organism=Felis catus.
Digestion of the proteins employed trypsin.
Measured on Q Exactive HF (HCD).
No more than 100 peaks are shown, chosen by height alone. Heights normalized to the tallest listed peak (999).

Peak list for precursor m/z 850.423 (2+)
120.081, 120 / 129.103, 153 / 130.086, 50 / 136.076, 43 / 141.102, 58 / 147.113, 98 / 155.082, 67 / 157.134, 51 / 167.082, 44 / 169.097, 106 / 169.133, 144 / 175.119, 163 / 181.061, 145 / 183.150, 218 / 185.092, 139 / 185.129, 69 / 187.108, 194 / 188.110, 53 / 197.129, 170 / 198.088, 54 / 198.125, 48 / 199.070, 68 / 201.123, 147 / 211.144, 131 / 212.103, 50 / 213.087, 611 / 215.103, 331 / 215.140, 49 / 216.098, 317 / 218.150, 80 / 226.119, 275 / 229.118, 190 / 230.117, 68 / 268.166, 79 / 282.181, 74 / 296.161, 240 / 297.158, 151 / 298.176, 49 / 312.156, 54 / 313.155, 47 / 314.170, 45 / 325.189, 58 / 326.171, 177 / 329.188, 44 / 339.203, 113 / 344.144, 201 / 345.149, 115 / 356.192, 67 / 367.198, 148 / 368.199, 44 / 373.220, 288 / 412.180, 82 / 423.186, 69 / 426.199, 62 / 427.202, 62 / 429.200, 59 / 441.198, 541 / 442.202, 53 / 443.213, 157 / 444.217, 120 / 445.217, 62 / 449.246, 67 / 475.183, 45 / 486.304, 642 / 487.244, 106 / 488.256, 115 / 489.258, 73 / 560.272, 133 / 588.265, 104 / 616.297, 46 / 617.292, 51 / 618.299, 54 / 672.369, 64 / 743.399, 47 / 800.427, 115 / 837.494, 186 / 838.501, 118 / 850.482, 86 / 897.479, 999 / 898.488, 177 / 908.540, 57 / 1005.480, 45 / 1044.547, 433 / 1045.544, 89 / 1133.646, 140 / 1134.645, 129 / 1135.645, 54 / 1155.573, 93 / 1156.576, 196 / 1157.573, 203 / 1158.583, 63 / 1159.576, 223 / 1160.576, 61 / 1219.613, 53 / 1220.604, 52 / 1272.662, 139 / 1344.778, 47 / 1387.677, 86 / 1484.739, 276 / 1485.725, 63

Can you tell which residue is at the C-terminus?
Arginine (R).

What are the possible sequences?
1. SQPDLDFPGAADIPTR, 99%

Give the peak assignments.
- 120.081: imm. F
- 175.119: y1
- 198.088: b2-H2O
- 199.070: b2-NH3
- 216.098: b2
- 226.119: internal-PGA
- 297.158: internal-PGAA
- 313.155: b3
- 326.171: internal-PDL
- 344.144: internal-DLD
- 356.192: y3-NH3
- 373.220: y3
- 412.180: internal-PGAAD
- 441.198: internal-PDLD
- 442.202: internal-PDLD isotope
- 449.246: y9++
- 486.304: y4
- 588.265: internal-PDLDF
- 672.369: y6
- 743.399: y7
- 800.427: y8
- 897.479: y9
- 898.488: y9 isotope
- 1044.547: y10
- 1045.544: y10 isotope
- 1159.576: y11
- 1160.576: y11 isotope
- 1272.662: y12
- 1387.677: y13
- 1484.739: y14

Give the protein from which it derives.
Microtubule-associated protein (MAP4, A0ABI8AQW4), residues 159 to 174.

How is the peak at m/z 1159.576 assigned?
That peak, m/z 1159.576, is y11: the last 11 residues (DFPGAADIPTR), charge 1+.